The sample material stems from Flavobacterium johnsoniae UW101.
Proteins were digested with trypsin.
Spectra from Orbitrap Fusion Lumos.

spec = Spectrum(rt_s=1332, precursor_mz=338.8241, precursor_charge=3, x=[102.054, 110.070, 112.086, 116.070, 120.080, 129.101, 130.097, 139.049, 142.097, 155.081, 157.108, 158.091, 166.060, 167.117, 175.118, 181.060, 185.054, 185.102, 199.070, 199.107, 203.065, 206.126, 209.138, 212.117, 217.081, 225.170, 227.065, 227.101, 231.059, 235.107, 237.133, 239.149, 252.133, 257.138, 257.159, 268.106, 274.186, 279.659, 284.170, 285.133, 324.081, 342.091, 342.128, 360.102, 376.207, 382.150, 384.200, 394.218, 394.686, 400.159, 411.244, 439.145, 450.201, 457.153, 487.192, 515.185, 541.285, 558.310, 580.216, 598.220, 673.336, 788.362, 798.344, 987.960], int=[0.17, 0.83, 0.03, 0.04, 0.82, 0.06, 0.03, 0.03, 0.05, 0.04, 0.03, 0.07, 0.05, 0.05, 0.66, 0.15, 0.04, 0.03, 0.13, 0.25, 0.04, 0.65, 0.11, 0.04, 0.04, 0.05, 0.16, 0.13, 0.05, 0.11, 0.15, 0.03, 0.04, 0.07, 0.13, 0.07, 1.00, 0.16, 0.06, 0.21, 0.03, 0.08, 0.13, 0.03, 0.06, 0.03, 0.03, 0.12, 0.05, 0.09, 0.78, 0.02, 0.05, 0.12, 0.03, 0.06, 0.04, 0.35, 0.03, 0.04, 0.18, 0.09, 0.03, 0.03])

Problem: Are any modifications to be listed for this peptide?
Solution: No, none to report.

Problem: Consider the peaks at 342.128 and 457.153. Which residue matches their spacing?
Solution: The match is aspartate (D): gap 115.025, residue mass 115.027.

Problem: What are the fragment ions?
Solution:
175.118 y(1) +R
274.186 y(2) +V
411.244 y(3) +H
206.126 y(3)²⁺
558.310 y(4) +F
279.659 y(4)²⁺
673.336 y(5) +D
788.362 y(6) +D
394.686 y(6)²⁺
227.101 b(2) +PE
342.128 b(3) +D
457.153 b(4) +D
157.108 y(1)-H2O
158.091 y(1)-NH3
257.159 y(2)-NH3
394.218 y(3)-NH3
541.285 y(4)-NH3
450.201 y(7)-H2O²⁺
439.145 b(4)-H2O
199.107 a(2)
203.065 DD-CO internal
209.138 HV-CO internal
231.059 DD internal
237.133 HV internal
257.138 FH-CO internal
285.133 FH internal
342.091 EDD-H2O internal
360.102 EDD internal
384.200 FHV internal
400.159 DFH internal
515.185 DDFH internal
102.054 immonium E
110.070 immonium H
112.086 immonium R-NH3
120.080 immonium F

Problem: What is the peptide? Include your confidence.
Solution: PEDDFHVR
Match probability: 99%

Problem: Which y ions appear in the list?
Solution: y1, y2, y3, y4, y5 and y6.

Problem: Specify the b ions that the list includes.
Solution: b2, b3 and b4.

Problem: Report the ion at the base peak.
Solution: The ion y(2) gives the peak at m/z 274.186; it corresponds to the last 2 residues (VR), charge 1+.

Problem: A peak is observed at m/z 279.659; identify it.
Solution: The peak at m/z 279.659 is y(4)²⁺: the last 4 residues (FHVR), charge 2+.